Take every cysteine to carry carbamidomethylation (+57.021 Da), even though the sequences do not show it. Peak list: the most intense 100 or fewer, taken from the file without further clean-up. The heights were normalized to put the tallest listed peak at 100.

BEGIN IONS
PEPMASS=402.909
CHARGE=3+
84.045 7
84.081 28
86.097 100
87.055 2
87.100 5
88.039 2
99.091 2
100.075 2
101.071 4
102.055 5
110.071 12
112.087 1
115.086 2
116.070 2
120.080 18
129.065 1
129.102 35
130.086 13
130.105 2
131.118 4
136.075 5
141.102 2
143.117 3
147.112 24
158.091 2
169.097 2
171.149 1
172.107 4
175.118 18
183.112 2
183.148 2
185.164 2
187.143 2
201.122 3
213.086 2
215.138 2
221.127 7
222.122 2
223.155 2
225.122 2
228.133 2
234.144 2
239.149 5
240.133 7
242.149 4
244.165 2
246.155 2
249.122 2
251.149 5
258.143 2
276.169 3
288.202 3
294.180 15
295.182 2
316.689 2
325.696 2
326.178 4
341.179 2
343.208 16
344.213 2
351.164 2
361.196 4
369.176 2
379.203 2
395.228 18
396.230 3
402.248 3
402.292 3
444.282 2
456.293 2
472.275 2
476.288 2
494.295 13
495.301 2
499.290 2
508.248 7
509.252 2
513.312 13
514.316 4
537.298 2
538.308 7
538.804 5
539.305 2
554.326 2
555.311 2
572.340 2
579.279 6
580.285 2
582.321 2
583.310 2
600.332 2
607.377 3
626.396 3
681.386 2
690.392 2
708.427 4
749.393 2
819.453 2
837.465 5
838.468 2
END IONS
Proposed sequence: IQKETLVTFK, 0.99
Modified residues: none
Monoisotopic mass: 1205.7020 Da
Share of listed intensity explained: 64%
Backbone bonds with an ion: 8 of 9
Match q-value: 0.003
Specificity: one end was not made by the enzyme
Ions assigned:
- Imm-E-H2O, 84.045
- Imm-K-NH3, 84.081
- Imm-L/I, 86.097
- Imm-L/I isotope, 87.100
- Imm-Q, 101.071
- Imm-E, 102.055
- Imm-F, 120.080
- y1-H2O, 129.102
- y1-NH3, 130.086
- y1-H2O isotope, 130.105
- y1, 147.112
- int. VT-H2O, 183.112
- int. TL-CO, 187.143
- int. VT, 201.122
- int. TL, 215.138
- int. TF-CO, 221.127
- b2-NH3, 225.122
- int. KE-H2O, 240.133
- b2, 242.149
- int. TF, 249.122
- int. KE, 258.143
- y2-H2O, 276.169
- y2, 294.180
- y2 isotope, 295.182
- y3, 395.228
- y3 isotope, 396.230
- int. KETL, 472.275
- y4-H2O, 476.288
- y4, 494.295
- y4 isotope, 495.301
- b4, 499.290
- y9-H2O^2+, 538.308
- a5, 572.340
- b5-H2O, 582.321
- b5-NH3, 583.310
- b5, 600.332
- y5, 607.377
- y6, 708.427
- y7-H2O, 819.453
- y7, 837.465
- y7 isotope, 838.468

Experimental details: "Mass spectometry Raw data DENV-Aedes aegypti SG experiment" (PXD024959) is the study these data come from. The study covers Aedes aegypti and Dengue virus. Protein cleavage by trypsin.